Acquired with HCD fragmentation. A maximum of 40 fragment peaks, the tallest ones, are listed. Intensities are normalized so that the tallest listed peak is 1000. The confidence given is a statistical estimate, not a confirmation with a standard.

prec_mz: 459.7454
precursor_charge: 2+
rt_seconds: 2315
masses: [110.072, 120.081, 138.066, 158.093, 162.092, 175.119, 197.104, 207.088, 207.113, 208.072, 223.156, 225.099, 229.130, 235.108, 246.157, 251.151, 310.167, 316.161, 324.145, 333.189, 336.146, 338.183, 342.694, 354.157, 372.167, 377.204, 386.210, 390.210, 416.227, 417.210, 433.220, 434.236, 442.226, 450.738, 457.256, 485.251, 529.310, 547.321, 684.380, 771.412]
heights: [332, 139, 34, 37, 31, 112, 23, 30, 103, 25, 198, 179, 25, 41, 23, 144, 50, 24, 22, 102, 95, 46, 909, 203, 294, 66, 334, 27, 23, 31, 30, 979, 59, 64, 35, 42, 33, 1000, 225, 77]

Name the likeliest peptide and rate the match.
FSHITSAR
ID confidence: very high
Not ruled out: none

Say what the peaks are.
y1 175.119, y2 246.157, y3 333.189, y4 434.236, y5 547.321, y6 684.380, y6++ 342.694, y7 771.412, y7++ 386.210, b2 235.108, b3 372.167, b4 485.251, y1-NH3 158.093, y2-NH3 229.130, y3-NH3 316.161, y4-H2O 416.227, y4-NH3 417.210, y5-H2O 529.310, y7-H2O++ 377.204, b3-H2O 354.157, a2 207.113, a4 457.256, prec-H2O++ 450.738, internal SH-CO 197.104, internal SH-H2O 207.088, internal HI-CO 223.156, internal SH 225.099, internal HI 251.151, internal SHI 338.183, immonium H 110.072, immonium F 120.081

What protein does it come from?
Protein PHTF1 (PHTF1, Q9UMS5), residues 565 to 572.

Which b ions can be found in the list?
b2, b3 and b4.

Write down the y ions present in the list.
y1, y2, y3, y4, y5, y6 and y7.